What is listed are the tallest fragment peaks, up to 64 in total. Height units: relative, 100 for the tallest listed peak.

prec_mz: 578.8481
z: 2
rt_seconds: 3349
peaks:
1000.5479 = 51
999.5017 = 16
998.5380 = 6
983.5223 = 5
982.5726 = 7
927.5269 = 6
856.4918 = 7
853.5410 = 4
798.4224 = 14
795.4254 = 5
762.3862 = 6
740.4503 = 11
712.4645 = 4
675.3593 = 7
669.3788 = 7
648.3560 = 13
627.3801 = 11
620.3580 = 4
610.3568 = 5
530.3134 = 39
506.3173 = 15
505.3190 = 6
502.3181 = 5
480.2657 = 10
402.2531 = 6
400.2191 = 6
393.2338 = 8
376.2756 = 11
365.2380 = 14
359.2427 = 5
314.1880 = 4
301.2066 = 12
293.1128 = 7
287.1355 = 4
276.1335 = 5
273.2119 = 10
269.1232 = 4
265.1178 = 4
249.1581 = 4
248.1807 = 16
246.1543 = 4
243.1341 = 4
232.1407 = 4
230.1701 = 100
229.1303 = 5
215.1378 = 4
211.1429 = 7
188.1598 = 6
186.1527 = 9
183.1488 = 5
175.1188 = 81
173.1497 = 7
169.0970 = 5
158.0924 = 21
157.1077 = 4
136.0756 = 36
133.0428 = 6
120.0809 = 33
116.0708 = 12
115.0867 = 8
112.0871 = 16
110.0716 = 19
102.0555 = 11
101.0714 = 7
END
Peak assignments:
101.0714 immonium Q
102.0555 immonium E
112.0871 immonium R-NH3
157.1077 y(1)-H2O
158.0924 y(1)-NH3
175.1188 y(1)
230.1701 cleaved tag
273.2119 a(1)
287.1355 y(2)-NH3
301.2066 b(1)
400.2191 y(3)-NH3
402.2531 b(2)
502.3181 a(3)
530.3134 b(3)
610.3568 y(5)-NH3
627.3801 y(5)
740.4503 b(5)
853.5410 b(6)
856.4918 y(7)
982.5726 b(7)
Call: (tmt)-ATQPLLER
Estimated probability: 98%
Also possible: nothing close
Chemical formula: C48[13C]4H90N13[15N]O15; Theoretical neutral mass: 1155.6815 Da; Error: +0.2 ppm; Bonds covered: 6 of 7; Peptide ends: one end was not made by the enzyme; Order not shown by the fragments: P4-L5

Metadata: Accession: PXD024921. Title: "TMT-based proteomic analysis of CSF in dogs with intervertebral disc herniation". Taxon: Canis lupus familiaris. Recorded for this sample: material: cerebrospinal fluid; multiplexed groups: intervertebral disc herniation and healthy control, with pooled internal standard. The protease here was trypsin. Spectra from Q Exactive Plus.